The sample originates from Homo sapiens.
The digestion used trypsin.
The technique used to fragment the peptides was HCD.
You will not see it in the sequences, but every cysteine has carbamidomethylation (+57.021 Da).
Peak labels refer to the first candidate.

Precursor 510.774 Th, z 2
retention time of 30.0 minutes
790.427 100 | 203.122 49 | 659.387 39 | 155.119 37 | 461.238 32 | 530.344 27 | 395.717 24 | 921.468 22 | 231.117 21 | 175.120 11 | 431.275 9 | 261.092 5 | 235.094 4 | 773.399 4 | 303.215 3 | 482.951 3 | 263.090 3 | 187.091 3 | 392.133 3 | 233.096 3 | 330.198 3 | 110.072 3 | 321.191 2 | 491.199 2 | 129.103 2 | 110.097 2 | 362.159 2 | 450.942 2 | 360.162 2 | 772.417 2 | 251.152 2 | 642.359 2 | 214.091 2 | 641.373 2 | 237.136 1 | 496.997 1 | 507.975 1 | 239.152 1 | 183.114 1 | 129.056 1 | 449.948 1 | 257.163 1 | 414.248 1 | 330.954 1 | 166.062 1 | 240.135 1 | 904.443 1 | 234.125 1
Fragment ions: 175.12 y1, 203.12 a2, 231.12 b2, 233.10 int ME-CO, 235.09 int MM-CO, 257.16 y4-NH3 2+, 261.09 int ME, 263.09 int MM, 303.22 y2, 321.19 y5-H2O 2+, 330.20 y5 2+, 360.16 int MEV, 362.16 b3, 392.13 int MME, 395.72 y6 2+, 414.25 y3-NH3, 431.28 y3, 461.24 y7 2+, 491.20 b4, 530.34 y4, 641.37 y5-H2O, 642.36 y5-NH3, 659.39 y5, 772.42 y6-H2O, 773.40 y6-NH3, 790.43 y6, 904.44 y7-NH3, 921.47 y7
Possible identities:
1. VMMEVQKR	99%
Mods: none | Monoisotopic mass: 1019.5256 Da | Intensity explained: 85% | Species: Homo sapiens | Order taken from the database: none